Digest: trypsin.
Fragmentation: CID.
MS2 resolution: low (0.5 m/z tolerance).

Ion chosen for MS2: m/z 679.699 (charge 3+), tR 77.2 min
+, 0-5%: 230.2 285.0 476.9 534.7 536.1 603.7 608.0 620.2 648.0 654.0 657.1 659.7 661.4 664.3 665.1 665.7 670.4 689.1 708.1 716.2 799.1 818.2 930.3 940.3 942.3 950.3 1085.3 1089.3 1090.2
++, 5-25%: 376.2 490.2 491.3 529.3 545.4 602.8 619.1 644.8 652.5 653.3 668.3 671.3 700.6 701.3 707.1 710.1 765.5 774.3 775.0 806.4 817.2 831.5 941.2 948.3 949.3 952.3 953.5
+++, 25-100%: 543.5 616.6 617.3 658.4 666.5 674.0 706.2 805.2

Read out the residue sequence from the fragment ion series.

For precursor m/z 679.699 and charge 3+: neutral mass 2036.075 Da.

The y series is read from the C-terminus and starts from water plus a proton (19.018):
y1 376.2: +357.2 = K(+229.16)
y2 490.2: +114.0 = N
y3 619.1: +128.9 = E
y4 706.2: +87.1 = S
y5 805.2: +99.0 = V
y6 952.3: +147.1 = F
y7 1089.3: +137.0 = H
What remains between the final y ion and the whole peptide (MH+)? 947.8 = unidentified residues

b fragments, read from the N-terminus, starting with one proton (1.007):
b ion 716.2: +715.2 = possibly E + K(+229.16), after taking off the terminal +229.16 (order not shown)
b ion 817.2: +101.0 = T
b ion 948.3: +131.1 = M
b ion 1085.3: +137.0 = H

From these steps alone: <715.2>TMHFVSENK(tmt).

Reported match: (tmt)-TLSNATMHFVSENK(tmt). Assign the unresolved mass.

(tmt)-TLSNA accounts for the 715.2 gap (calc. 715.407).
The peptide's calculated mass is 2036.077 Da.

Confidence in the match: 0.99
Peak annotations: 666.5 -> b10(2+), 543.5 -> b8(2+), 616.6 -> b9(2+), 706.2 -> y4, 805.2 -> y5, 952.3 -> y6, 948.3 -> b7, 545.4 -> y7(2+), 707.1 -> y4 13C, 806.4 -> y5 13C, 490.2 -> y2, 710.1 -> b11(2+), 619.1 -> y3, 953.5 -> y6 13C, 774.3 -> b12(2+), 831.5 -> b13(2+), 817.2 -> b6, 949.3 -> b7 13C, 376.2 -> y1, 491.3 -> y2 13C, 818.2 -> b6 13C, 1089.3 -> y7, 620.2 -> y3 13C, 930.3 -> b7-18, 1085.3 -> b8, 716.2 -> b5, 536.1 -> y7-18(2+), 1090.2 -> y7 13C